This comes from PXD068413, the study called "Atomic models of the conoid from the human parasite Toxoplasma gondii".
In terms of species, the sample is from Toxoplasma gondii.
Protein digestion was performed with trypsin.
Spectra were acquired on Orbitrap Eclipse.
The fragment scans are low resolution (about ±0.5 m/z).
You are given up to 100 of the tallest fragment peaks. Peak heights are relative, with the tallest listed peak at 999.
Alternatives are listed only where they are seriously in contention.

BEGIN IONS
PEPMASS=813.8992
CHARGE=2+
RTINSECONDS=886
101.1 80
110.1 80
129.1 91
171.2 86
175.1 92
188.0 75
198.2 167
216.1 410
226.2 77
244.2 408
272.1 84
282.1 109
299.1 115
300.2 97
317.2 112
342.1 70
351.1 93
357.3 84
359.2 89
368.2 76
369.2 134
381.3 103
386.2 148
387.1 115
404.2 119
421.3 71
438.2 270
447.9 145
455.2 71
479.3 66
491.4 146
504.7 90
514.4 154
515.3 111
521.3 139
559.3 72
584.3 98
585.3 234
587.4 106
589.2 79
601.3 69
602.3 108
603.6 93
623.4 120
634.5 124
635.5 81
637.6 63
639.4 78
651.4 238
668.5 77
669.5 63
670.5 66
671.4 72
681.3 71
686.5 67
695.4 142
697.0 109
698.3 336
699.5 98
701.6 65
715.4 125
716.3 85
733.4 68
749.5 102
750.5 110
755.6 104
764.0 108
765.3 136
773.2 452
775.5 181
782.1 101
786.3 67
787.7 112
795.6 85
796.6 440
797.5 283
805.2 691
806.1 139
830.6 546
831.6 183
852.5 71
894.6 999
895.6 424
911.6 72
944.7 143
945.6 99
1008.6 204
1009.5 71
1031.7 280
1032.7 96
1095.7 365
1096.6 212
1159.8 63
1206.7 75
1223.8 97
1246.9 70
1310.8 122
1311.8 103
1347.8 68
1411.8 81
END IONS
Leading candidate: QSTSQSNPVIM[Oxidation]GHPK, probability 0.99
Chemical formula: C67H111N21O24S
Monoisotopic mass: 1625.7832 Da
Explained intensity: 53%
Cleavages seen: 12 of 14
Peak assignments: 894.6 (y8), 805.2 (parent-18^2+), 830.6 (b8), 895.6 (y8 isotope), 216.1 (b2), 244.2 (y2), 1095.7 (y10), 698.3 (y6), 438.2 (y4), 585.3 (y5), 1096.6 (y10 isotope), 1008.6 (y9), 831.6 (b8 isotope), 198.2 (b2-18), 386.2 (b4-18), 447.9 (y8^2+), 715.4 (b7-18), 1310.8 (y12), 404.2 (b4), 299.1 (b3-18), 317.2 (b3), 602.3 (b6-17), 1311.8 (y12 isotope), 381.3 (y3), 699.5 (y6 isotope), 1223.8 (y11), 129.1 (y1-18), 1411.8 (y13), 110.1 (Imm-H), 101.1 (a1), 226.2 (y2-18), 188.0 (a2), 1206.7 (y11-17), 911.6 (b9-18), 681.3 (y6-17), 421.3 (y4-17), 1009.5 (y9 isotope), 1246.9 (b12), 601.3 (b6-18), 733.4 (b7)